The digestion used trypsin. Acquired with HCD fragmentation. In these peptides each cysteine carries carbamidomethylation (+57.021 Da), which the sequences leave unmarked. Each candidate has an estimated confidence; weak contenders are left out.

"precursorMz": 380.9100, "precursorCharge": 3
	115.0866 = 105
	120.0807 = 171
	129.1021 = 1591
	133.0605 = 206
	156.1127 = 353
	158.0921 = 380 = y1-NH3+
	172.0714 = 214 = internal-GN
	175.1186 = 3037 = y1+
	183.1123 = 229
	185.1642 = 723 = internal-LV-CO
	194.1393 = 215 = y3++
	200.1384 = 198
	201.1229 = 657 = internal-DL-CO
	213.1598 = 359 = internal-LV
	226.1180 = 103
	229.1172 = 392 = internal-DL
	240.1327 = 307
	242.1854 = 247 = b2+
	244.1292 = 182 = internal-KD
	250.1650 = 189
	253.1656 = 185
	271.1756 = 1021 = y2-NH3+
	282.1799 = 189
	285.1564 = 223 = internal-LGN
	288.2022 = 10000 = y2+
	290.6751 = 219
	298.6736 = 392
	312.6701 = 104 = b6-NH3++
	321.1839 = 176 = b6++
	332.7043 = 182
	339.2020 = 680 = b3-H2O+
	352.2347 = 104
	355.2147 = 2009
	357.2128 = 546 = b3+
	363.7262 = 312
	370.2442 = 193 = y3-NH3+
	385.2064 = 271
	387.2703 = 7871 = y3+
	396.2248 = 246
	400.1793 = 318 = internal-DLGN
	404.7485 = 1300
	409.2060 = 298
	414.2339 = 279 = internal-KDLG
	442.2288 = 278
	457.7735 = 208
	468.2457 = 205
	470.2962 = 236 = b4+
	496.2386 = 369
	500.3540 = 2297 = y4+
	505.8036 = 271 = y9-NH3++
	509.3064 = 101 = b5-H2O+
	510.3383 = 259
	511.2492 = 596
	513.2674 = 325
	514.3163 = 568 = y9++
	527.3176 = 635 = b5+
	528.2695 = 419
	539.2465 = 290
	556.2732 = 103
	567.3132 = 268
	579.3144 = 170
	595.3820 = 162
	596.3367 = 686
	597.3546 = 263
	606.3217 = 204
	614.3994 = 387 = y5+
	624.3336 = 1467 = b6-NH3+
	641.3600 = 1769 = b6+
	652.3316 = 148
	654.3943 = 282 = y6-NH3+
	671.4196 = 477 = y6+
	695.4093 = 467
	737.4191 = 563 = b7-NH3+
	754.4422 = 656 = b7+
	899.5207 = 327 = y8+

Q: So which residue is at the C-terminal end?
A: R, arginine.

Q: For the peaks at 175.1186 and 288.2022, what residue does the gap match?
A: Delta = 113.0836; match: leucine or isoleucine (L/I) (residue mass 113.0841).

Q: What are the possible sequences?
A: LKDLGNLVLR
Est. probability: 0.90
Runners-up: -

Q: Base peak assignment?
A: m/z 288.2022 is identified as y2+, representing the last 2 residues (LR), charge 1+.

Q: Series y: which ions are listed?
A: y1, y2, y3, y4, y5, y6, y8 and y9.

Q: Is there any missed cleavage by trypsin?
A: 1, on the C-terminal side of K2.